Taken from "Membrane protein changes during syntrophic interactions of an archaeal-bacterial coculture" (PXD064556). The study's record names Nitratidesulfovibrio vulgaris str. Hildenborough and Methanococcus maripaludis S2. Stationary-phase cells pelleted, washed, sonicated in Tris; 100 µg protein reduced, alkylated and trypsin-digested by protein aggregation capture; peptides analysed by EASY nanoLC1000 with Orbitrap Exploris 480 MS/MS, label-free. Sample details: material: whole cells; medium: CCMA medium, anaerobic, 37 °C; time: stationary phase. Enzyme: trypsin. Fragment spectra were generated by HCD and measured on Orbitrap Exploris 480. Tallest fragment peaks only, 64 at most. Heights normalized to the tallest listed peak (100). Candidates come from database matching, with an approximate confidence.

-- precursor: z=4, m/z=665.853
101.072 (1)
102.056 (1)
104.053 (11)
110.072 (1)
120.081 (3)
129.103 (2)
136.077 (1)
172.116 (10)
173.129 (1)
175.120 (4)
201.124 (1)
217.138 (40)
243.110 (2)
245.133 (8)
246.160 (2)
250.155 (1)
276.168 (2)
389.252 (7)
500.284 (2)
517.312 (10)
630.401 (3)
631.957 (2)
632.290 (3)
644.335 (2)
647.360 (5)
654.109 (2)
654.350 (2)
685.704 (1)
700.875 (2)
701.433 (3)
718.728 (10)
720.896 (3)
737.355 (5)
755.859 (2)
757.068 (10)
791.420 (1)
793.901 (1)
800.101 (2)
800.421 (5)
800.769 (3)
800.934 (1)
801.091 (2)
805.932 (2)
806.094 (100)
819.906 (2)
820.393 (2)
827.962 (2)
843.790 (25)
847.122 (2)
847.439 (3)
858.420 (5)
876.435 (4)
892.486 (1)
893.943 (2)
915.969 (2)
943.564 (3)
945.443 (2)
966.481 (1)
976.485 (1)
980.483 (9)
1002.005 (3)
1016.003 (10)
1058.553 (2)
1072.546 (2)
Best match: MIFDVDRETLPREDLEALQLTR
Posterior probability: 99%
Chemical formula: C115H190N32O38S; Theoretical neutral mass: 2659.3640 Da; Share of listed intensity explained: 76%; Backbone bonds with an ion: 17 of 21; Protein match: Phenylacetate-coenzyme A ligase (paaK-2, Q72BM0); Species: Nitratidesulfovibrio vulgaris; Stretches of unproven order: T9-L10, P11-D14
Fragment assignments: 175.120 y1, 276.168 y2, 389.252 y3, 517.312 y4, 630.401 y5, 701.433 y6, 943.564 y8, 720.896 y12++, 827.962 y14++, 892.486 y15++, 647.360 y16+++, 685.704 y17+++, 718.728 y18+++, 757.068 y19+++, 806.094 y20+++, 843.790 y21+++, 245.133 b2, 915.969 b15++, 980.483 b16++, 1016.003 b17++, 1072.546 b18++, 500.284 y4-NH3, 250.155 y4-H2O++, 217.138 a2, 101.072 imm. Q, 102.056 imm. E, 104.053 imm. M, 120.081 imm. F